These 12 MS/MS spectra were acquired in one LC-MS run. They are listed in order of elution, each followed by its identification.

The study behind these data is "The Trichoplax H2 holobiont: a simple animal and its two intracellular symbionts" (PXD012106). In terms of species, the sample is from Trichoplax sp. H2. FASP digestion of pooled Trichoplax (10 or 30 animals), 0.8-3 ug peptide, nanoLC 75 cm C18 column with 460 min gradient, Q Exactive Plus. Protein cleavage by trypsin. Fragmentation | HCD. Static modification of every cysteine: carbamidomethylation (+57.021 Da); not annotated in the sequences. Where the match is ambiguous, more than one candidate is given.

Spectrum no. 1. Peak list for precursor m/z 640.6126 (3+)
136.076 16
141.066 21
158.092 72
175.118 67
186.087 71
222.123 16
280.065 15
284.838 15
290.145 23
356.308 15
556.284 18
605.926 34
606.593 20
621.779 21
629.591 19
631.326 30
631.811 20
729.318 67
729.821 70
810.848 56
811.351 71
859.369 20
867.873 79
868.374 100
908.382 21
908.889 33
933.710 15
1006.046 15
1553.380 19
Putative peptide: NANYSQHRDDVSNEDR
Reliability: probable
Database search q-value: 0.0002
Order not fixed by the main ion series: N1-A2, S5-Q6, H7-E14
What each peak is:
868.37 → y(14)++ 13C
867.87 → y(14)++
158.09 → a(2)
811.35 → y(13)++ 13C
186.09 → b(2)
729.82 → y(12)++ 13C
729.32 → y(12)++
175.12 → y(1)
810.85 → y(13)++
290.15 → y(2)
621.78 → y(10)++
859.37 → y(14)-NH3++
136.08 → imm Y

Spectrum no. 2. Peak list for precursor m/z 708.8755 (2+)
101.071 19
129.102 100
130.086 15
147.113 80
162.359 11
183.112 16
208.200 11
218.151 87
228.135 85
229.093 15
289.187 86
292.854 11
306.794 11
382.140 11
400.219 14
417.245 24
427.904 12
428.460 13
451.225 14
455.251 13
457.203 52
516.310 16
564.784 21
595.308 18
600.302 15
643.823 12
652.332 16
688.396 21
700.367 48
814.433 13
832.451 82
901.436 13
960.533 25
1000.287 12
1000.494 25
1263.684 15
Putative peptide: LNNDKGSTAVQAAK
Reliability: confident
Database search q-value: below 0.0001
Order not fixed by the main ion series: N3-D4, G6-S7, T8-A9
What each peak is:
129.10 → y(1)-H2O
218.15 → y(2)
289.19 → y(3)
228.14 → b(2)
832.45 → y(9)
147.11 → y(1)
457.20 → b(4)
700.37 → parent-NH3++
1000.49 → b(10)
417.25 → y(4)
688.40 → y(7)
564.78 → b(11)++
101.07 → imm Q
595.31 → y(12)++
516.31 → y(5)
652.33 → y(13)++
229.09 → int. NN
130.09 → y(1)-NH3
600.30 → b(12)++
451.23 → b(9)++
400.22 → y(4)-NH3
814.43 → y(9)-H2O
901.44 → b(9)
643.82 → y(13)-NH3++

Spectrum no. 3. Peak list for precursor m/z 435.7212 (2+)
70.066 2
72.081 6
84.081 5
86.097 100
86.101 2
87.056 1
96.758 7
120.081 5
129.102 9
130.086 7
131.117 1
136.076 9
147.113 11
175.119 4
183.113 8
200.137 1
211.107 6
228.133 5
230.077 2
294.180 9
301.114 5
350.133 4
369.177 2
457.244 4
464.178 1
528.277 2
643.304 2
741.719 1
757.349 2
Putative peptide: LNDAYFK
Reliability: confident
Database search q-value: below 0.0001
Order not fixed by the main ion series: none
What each peak is:
86.10 → imm L/I
147.11 → y(1)
136.08 → imm Y
129.10 → y(1)-H2O
294.18 → y(2)
130.09 → y(1)-NH3
211.11 → b(2)-NH3
84.08 → imm K-NH3
228.13 → b(2)
301.11 → int. NDA
120.08 → imm F
457.24 → y(3)
350.13 → int. DAY
528.28 → y(4)
643.30 → y(5)
230.08 → int. ND
757.35 → y(6)
464.18 → int. NDAY
200.14 → a(2)
87.06 → imm N

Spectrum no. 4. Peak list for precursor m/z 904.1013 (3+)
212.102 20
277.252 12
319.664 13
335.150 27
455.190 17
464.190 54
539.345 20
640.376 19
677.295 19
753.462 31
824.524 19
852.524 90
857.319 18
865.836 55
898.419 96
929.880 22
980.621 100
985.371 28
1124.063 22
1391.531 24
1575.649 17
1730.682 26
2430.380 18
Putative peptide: RPTSVVLVKPNQDYQENYDECR
Reliability: probable
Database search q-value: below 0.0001
Order not fixed by the main ion series: R1-V6, N11-Q12, D13-Q15, E16-D19, C21-R22
What each peak is:
980.62 → b(9)
898.42 → parent-NH3+++
852.52 → b(8)
865.84 → y(13)++
464.19 → y(3)
753.46 → b(7)
985.37 → y(7)
335.15 → y(2)
1730.68 → y(13)
1391.53 → y(10)
929.88 → y(14)++
1124.06 → b(19)++
212.10 → int. PN
539.35 → b(10)++
640.38 → b(6)
857.32 → y(13)-NH3++
455.19 → int. PNQD

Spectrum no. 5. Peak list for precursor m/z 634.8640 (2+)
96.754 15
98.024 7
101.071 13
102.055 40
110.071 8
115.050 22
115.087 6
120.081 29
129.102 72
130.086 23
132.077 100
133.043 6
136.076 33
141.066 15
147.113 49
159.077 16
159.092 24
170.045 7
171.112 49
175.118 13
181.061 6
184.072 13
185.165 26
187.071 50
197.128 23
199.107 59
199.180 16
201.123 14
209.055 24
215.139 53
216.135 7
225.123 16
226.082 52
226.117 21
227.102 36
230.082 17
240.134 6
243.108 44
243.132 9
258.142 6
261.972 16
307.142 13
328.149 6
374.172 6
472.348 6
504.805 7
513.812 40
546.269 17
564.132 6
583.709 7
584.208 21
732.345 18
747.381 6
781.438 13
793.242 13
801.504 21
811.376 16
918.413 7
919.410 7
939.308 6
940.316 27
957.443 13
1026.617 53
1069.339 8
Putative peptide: NQPQTVELLVK
Reliability: probable
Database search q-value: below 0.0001
Order not fixed by the main ion series: N1-Q2, P3-Q4, T5-E7, L8-V10
What each peak is:
129.10 → y(1)-H2O
1026.62 → y(9)
226.08 → b(2)-NH3
147.11 → y(1)
243.11 → b(2)
102.06 → imm E
513.81 → y(9)++
130.09 → y(1)-NH3
801.50 → y(7)
101.07 → imm Q
504.81 → y(9)-H2O++
472.35 → y(4)

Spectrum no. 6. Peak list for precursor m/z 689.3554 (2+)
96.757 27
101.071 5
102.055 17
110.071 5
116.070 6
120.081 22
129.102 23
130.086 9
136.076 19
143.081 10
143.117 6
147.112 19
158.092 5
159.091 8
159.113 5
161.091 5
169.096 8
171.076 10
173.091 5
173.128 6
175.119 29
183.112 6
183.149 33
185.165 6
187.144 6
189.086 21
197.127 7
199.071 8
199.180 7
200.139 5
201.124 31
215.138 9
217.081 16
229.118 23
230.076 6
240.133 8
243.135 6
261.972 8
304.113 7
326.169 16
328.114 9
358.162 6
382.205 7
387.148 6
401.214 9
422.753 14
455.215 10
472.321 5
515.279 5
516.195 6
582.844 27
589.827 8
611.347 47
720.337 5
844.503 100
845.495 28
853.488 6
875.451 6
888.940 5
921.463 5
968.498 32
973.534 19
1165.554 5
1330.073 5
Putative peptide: STDTEPLQAIFR
Reliability: probable
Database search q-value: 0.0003
Order not fixed by the main ion series: S1-T2, P6-F11
What each peak is:
844.50 → y(7)
175.12 → y(1)
120.08 → imm F
189.09 → b(2)
973.53 → y(8)
102.06 → imm E
422.75 → y(7)++
171.08 → b(2)-H2O
304.11 → b(3)
387.15 → b(4)-H2O
516.20 → b(5)-H2O
161.09 → a(2)
158.09 → y(1)-NH3
101.07 → imm Q

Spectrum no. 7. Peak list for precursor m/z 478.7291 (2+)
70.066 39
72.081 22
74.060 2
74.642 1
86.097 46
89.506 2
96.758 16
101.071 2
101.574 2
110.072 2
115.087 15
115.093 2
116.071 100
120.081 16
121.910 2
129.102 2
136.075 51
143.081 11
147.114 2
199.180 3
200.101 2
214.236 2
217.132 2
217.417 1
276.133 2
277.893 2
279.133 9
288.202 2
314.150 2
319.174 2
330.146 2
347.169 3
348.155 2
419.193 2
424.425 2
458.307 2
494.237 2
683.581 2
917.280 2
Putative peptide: AAGFFPSYP
Reliability: confident
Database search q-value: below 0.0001
Order not fixed by the main ion series: P6-S7
What each peak is:
116.07 → y(1)
136.08 → imm Y
70.07 → imm P
120.08 → imm F
115.09 → a(2)
143.08 → b(2)
279.13 → y(2)
347.17 → b(4)
348.16 → y(3)-H2O
200.10 → b(3)
494.24 → b(5)
276.13 → int. AGF
319.17 → a(4)

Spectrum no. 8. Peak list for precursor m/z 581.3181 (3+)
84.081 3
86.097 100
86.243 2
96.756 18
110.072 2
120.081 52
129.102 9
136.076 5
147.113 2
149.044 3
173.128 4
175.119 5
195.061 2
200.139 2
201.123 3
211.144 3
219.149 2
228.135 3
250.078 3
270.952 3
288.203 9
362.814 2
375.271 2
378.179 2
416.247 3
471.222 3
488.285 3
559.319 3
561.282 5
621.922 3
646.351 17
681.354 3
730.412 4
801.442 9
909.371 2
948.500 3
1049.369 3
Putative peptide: INENPIIFALSNPTAK
Reliability: probable
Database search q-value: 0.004
Order not fixed by the main ion series: I1-N2, E3-N4, P5-I6, L10-N12, P13-A15
What each peak is:
86.10 → imm L/I
120.08 → imm F
129.10 → y(1)-H2O
801.44 → y(8)
730.41 → y(7)
471.22 → b(4)
681.35 → b(6)
211.14 → int. PI
84.08 → imm K-NH3
201.12 → y(2)-NH3
416.25 → y(4)
948.50 → y(9)
228.14 → b(2)
147.11 → y(1)
200.14 → a(2)

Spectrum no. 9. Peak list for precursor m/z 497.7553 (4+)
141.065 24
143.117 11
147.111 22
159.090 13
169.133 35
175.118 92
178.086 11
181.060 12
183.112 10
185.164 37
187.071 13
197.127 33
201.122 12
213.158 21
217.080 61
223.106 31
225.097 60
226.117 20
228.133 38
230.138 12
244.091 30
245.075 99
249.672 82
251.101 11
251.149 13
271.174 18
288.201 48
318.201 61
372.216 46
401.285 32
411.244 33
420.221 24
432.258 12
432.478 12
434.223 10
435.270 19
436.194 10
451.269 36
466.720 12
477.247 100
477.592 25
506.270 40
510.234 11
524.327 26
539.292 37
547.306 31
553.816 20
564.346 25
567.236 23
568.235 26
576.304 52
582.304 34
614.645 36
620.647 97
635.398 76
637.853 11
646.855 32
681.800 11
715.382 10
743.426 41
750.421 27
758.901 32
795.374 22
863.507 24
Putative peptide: GADEVSHWDKIDHPIIR
Reliability: confident
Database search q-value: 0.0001
Order not fixed by the main ion series: G1-A2, D9-K10
What each peak is:
245.08 → int. DE
620.65 → y(15)+++
175.12 → y(1)
249.67 → y(4)++
635.40 → y(5)
318.20 → y(5)++
217.08 → int. DE-CO
225.10 → int. SH
288.20 → y(2)
506.27 → y(12)+++
539.29 → y(13)+++
582.30 → y(14)+++
646.86 → y(10)++
401.29 → y(3)
758.90 → y(12)++
244.09 → b(3)
750.42 → y(6)
863.51 → y(7)
553.82 → y(9)++
271.17 → y(2)-NH3
187.07 → int. AD
159.09 → imm W
432.26 → y(7)++
637.85 → y(10)-H2O++
715.38 → y(11)++

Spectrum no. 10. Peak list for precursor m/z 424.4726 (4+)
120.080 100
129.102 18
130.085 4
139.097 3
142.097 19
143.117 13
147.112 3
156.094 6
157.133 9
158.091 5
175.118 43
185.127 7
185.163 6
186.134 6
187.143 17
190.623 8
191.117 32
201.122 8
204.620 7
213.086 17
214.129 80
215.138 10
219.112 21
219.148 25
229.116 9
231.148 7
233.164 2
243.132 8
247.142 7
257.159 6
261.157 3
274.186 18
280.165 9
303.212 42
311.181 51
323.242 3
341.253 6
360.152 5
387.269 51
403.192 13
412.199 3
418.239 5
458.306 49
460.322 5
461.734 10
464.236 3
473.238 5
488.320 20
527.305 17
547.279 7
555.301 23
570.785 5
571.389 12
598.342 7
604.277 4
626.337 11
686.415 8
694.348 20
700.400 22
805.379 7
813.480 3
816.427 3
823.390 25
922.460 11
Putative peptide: RGPPFAFVEFEDKR
Reliability: confident
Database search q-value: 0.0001
Order not fixed by the main ion series: R1-G2
What each peak is:
120.08 → imm F
214.13 → b(2)
311.18 → b(3)
175.12 → y(1)
303.21 → y(2)
191.12 → int. FA-CO
219.15 → int. FV-CO
823.39 → y(6)
555.30 → b(5)
219.11 → int. FA
694.35 → y(5)
527.31 → a(5)
403.19 → y(6)-H2O++
922.46 → y(7)
626.34 → b(6)
461.73 → y(7)++
229.12 → int. VE
201.12 → int. VE-CO
547.28 → y(4)
247.14 → int. FV
805.38 → y(6)-H2O
598.34 → a(6)
204.62 → b(4)++
156.09 → b(3)++
186.13 → a(2)
418.24 → y(3)
570.79 → y(9)++
158.09 → y(1)-NH3
412.20 → y(6)++

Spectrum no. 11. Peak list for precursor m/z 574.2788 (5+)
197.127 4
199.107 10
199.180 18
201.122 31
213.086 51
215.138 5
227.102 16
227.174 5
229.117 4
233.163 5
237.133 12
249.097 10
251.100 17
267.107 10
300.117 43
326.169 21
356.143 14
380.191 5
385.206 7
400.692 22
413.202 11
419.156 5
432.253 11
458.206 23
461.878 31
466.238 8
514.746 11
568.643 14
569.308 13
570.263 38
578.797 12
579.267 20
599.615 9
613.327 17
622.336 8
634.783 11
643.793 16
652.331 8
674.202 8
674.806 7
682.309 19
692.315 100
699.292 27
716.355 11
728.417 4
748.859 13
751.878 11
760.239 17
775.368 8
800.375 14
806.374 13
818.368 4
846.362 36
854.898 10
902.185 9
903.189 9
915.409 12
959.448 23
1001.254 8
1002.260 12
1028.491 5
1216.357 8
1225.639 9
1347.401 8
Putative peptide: KYDYEFLISPDLPEEIDACHKER
Reliability: confident
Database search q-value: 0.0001
Order not fixed by the main ion series: K1-Y4, I8-S9, A18-C19, K21-R23
What each peak is:
692.32 → y(11)++
213.09 → int. PD
300.12 → int. SPD
570.26 → b(4)
846.36 → b(6)
461.88 → y(11)+++
201.12 → int. IS
699.29 → b(5)
959.45 → b(7)
458.21 → y(7)++
400.69 → y(6)++
326.17 → int. PDL
579.27 → y(9)++
199.18 → int. LI-CO
643.79 → y(10)++
227.10 → int. PE
800.38 → y(6)
356.14 → int. PEE
748.86 → y(12)++
569.31 → y(4)
806.37 → y(13)++
915.41 → y(7)
432.25 → y(3)
514.75 → y(8)++
413.20 → int. ISPD
634.78 → y(10)-H2O++
199.11 → int. PE-CO
854.90 → y(14)++
1028.49 → y(8)
227.17 → int. LI
229.12 → int. DL
818.37 → a(6)

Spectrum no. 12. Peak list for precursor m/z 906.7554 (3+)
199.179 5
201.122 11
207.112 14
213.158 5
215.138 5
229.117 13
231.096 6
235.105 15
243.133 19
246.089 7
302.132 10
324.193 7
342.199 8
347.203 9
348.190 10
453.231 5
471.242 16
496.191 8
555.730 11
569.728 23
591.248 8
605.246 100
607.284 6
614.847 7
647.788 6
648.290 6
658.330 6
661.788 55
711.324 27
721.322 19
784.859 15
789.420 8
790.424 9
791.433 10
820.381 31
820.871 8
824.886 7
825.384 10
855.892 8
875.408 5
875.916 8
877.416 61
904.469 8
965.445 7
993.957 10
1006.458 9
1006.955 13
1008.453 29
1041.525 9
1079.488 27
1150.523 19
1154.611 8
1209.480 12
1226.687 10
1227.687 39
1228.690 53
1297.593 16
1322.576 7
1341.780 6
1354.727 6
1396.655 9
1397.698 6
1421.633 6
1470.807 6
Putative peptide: GIHDDHSDNFAIVFAAMGVNMETAR
Reliability: confident
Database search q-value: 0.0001
Order not fixed by the main ion series: G1-N9, G18-V19, M21-E22, T23-R25
What each peak is:
605.25 → b(11)++
877.42 → y(8)
661.79 → b(12)++
820.38 → b(15)++
1008.45 → y(9)
711.32 → b(13)++
1079.49 → y(10)
569.73 → b(10)++
1150.52 → y(11)
721.32 → y(6)
1297.59 → y(12)
784.86 → b(14)++
1209.48 → b(11)
302.13 → int. ETA
347.20 → y(3)
1396.66 → y(13)
855.89 → b(16)++
496.19 → b(9)++
1322.58 → b(12)
246.09 → int. NM
607.28 → y(5)
1421.63 → b(13)
231.10 → int. ET
213.16 → int. IV
Apparently also in the isolation window: EVIELPLLNPELFQR, charge 2, m/z 905.51; its peaks: b(2) 229.12, b(3) 342.20, b(4) 471.24, y(6) 789.42, y(10) 1226.69